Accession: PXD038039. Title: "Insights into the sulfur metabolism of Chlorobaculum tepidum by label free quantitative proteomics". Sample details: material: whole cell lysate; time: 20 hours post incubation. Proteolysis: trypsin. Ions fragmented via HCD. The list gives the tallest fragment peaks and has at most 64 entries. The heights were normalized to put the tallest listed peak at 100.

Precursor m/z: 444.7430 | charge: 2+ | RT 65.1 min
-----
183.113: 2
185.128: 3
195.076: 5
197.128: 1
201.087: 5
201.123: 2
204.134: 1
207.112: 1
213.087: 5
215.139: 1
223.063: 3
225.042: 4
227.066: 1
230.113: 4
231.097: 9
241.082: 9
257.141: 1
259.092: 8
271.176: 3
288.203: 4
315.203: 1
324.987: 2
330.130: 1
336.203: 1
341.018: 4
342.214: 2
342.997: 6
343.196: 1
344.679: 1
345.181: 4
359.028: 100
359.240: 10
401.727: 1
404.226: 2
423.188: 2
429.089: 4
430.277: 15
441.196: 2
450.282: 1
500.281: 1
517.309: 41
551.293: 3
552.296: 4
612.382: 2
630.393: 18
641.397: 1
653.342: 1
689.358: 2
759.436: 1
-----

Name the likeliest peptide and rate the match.
EELSAAIR 0.99

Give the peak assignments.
[(183.113, "int. LS-H2O"), (185.128, "int. AI"), (201.123, "int. LS"), (230.113, "int. SAA"), (231.097, "a(2)"), (241.082, "b(2)-H2O"), (259.092, "b(2)"), (271.176, "y(2)-NH3"), (288.203, "y(2)"), (342.214, "y(3)-NH3"), (343.196, "int. LSAA"), (359.240, "y(3)"), (430.277, "y(4)"), (441.196, "b(4)-H2O"), (500.281, "y(5)-NH3"), (517.309, "y(5)"), (612.382, "y(6)-H2O"), (630.393, "y(6)"), (759.436, "y(7)")]

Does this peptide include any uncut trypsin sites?
There are none.

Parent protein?
Carboxyl-terminal protease (ctpA-2, Q8KAA8), residues 229 to 236.